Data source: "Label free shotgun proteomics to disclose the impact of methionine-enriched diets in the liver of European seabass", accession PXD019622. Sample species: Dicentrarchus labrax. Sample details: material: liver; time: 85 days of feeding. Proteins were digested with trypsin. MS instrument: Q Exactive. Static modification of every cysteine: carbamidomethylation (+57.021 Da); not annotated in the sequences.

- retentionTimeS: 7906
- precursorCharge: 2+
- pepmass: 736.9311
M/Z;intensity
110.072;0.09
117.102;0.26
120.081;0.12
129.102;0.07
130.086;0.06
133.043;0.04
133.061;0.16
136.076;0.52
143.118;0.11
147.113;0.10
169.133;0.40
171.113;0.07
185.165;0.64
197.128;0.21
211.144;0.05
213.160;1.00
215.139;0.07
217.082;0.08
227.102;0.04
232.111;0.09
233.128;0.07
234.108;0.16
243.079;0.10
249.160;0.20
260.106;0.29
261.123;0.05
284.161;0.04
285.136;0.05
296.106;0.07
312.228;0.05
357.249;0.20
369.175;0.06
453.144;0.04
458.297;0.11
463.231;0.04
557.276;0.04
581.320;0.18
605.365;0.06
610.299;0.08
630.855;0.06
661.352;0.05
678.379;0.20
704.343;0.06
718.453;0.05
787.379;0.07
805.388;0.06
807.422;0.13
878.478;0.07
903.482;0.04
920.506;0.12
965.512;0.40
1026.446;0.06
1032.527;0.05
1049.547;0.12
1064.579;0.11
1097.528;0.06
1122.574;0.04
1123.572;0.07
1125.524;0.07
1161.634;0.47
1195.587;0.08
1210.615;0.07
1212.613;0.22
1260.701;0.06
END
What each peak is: y1 +K at 147.113, y3 +PL at 357.249, y4 +T at 458.297, y5 +F at 605.365, y6 +L at 718.453, y7 +C at 878.478, y8 +S at 965.512, y9 +V at 1064.579, y10 +P at 1161.634, y10(2+) at 581.320, y11 +V at 1260.701, y11(2+) at 630.855, b2 +LV at 213.160, b3 +V at 312.228, y1-18 at 129.102, y1-17 at 130.086, a2 at 185.165, internal VP-28 at 169.133, internal VP at 197.128, internal PL at 211.144, internal PVS at 284.161, internal PVSCL at 557.276, internal PVSCLF at 704.343, immonium F at 120.081, immonium C(cam) at 133.043
Possible identities: {"LVVPVSCLFTPLK": "99%"}
Calculated mass: 1471.8473 Da | Matched intensity: 52% | Backbone bonds with an ion: 10 of 12 | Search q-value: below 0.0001 | From protein: Protein transport protein SEC23 (sec23b, A0A8C4IAY9) | Residues: 34-46 | Organism: Dicentrarchus labrax | Neutral mass: 1471.848 Da